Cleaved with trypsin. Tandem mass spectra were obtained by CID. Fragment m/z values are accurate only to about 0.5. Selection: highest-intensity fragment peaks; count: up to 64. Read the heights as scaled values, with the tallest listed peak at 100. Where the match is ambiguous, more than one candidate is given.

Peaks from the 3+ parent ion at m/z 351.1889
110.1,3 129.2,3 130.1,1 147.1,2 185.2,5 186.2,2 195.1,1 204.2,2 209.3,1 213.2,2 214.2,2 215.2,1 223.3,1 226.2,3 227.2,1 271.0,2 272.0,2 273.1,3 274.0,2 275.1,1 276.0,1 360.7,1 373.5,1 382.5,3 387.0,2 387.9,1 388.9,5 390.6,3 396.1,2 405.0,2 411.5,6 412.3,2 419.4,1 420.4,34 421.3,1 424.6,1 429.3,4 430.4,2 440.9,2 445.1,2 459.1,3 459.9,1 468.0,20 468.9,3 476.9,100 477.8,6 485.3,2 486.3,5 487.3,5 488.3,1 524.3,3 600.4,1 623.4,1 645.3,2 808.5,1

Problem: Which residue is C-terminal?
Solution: Lysine (K)

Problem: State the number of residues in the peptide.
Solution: 9 amino acid residues.

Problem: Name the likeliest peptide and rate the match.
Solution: VIH(cam)TDNAPK
Confidence in the match: 90%

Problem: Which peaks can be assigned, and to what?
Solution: 129.2 [y1-H2O] | 185.2 [a2] | 226.2 [y2-H2O] | 420.4 [y7 2+] | 429.3 [y4] | 430.4 [y4 13C] | 468.0 [y8-H2O 2+] | 476.9 [y8 2+]

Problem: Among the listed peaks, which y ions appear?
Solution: y4, y7 and y8.

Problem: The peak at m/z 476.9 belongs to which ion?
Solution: At m/z 476.9 the ion is y8 2+, which denotes the last 8 residues (IHTDNAPK), charge 2+.

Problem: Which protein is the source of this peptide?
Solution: Reactive intermediate/imine deaminase (AZI87_12975, A0A162GAI5, Bdellovibrio bacteriovorus), residues 4 to 12; number of other genes with the same peptide: 2.